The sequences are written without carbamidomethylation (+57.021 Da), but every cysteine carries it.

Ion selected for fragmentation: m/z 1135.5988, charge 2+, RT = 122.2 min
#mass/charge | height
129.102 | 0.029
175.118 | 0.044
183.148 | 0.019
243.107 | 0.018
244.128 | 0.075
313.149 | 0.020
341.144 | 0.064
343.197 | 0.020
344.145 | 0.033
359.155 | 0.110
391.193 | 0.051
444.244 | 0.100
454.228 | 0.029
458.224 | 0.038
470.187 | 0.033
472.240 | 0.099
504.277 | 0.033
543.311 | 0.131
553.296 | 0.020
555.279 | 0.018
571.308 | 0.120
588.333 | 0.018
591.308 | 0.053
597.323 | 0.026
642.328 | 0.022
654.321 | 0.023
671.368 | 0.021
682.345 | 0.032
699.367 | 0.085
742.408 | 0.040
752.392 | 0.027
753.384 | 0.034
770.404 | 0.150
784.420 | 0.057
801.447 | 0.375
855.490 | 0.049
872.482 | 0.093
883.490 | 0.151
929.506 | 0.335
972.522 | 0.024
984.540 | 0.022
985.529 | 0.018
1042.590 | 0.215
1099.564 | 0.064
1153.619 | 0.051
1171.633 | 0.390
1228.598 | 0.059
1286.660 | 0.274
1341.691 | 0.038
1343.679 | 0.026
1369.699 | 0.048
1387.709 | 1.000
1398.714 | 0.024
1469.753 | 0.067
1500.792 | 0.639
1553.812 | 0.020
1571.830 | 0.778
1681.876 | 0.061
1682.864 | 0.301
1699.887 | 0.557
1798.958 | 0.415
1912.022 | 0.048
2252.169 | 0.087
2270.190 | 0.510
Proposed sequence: KDDIVQAITDELGAPLSLSER [very strong]
Calculated mass: 2269.1802 Da | Error: +1.3 ppm | Explained intensity: 94% | Bond coverage: 17 of 20 | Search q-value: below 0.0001 | Organism: Staphylococcus aureus | Precursor neutral mass: 2269.183 Da
What each peak is: y(1) = 175.12, b(2) = 244.13, b(3)-H2O = 341.14, internal DDI = 344.15, b(3) = 359.16, y(3) = 391.19, a(4) = 444.24, b(4)-H2O = 454.23, b(4) = 472.24, y(4) = 504.28, a(5) = 543.31, b(5)-H2O = 553.30, b(5) = 571.31, y(5) = 591.31, a(6) = 671.37, b(6)-NH3 = 682.35, b(6) = 699.37, a(7) = 742.41, b(7)-H2O = 752.39, b(7)-NH3 = 753.38, b(7) = 770.40, y(7)-NH3 = 784.42, y(7) = 801.45, a(8) = 855.49, y(8) = 872.48, b(8) = 883.49, y(9) = 929.51, b(9) = 984.54, y(10) = 1042.59, b(10) = 1099.56, y(11)-H2O = 1153.62, y(11) = 1171.63, b(11) = 1228.60, y(12) = 1286.66, b(12) = 1341.69, y(13)-H2O = 1369.70, y(13) = 1387.71, b(13) = 1398.71, b(14) = 1469.75, y(14) = 1500.79, y(15)-H2O = 1553.81, y(15) = 1571.83, y(16)-H2O = 1681.88, y(16)-NH3 = 1682.86, y(16) = 1699.89, y(17) = 1798.96, precursor = 2270.19

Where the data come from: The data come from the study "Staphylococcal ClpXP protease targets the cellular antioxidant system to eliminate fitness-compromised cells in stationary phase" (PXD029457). This one is from Staphylococcus aureus. The study asks how Staphylococcus aureus maintains population fitness in stationary phase after growth with excess glucose, proposing that acetate-induced protein damage triggers ClpXP-dependent cell death by degrading antioxidant capacity. Proteomes of a clpP mutant and wild type were compared in stationary phase, with three biological replicates per group. Proteolysis: trypsin. Measurements were performed with Orbitrap Fusion Lumos as the instrument.